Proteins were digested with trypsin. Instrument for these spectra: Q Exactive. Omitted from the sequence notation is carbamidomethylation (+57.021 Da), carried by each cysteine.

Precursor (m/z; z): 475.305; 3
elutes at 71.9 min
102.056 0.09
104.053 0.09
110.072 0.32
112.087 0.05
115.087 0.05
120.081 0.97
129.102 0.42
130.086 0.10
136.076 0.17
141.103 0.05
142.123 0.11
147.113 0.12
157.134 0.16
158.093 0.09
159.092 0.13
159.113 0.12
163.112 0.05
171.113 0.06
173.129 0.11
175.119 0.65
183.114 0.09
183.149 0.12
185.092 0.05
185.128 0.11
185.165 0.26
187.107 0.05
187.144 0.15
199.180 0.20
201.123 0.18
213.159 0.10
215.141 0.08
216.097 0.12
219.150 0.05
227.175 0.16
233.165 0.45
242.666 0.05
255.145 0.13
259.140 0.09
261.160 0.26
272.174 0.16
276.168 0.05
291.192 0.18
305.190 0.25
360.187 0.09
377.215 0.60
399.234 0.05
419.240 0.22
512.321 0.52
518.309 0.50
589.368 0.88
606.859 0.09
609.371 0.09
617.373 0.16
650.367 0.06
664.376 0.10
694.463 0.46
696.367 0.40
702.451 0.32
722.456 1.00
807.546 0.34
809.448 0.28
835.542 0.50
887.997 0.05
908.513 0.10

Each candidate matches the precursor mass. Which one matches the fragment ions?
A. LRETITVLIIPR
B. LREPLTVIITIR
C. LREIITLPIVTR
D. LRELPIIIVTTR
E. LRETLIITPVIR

Option D. In terms of matched b and y ions, the counts are 3 for A, 4 for B, 4 for C, 11 for D and 3 for E.

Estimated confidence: secure, 99%
Peaks accounted for: 102.056 imm(E), 112.087 imm(R-NH3), 158.093 y1-NH3, 175.119 y1, 259.140 y2-NH3, 276.168 y2, 305.190 b5 2+, 360.187 y3-NH3, 377.215 y3, 399.234 b3, 512.321 b4, 589.368 y5, 609.371 b5, 694.463 a6, 702.451 y6, 722.456 b6, 807.546 a7, 835.542 b7
Apparently also in the isolation window: LDRVPDLVVFPR/3 at m/z 475.95, with 272.174 y2, 419.240 y3, 518.309 y4, 617.373 y5, 696.367 b6, 809.448 b7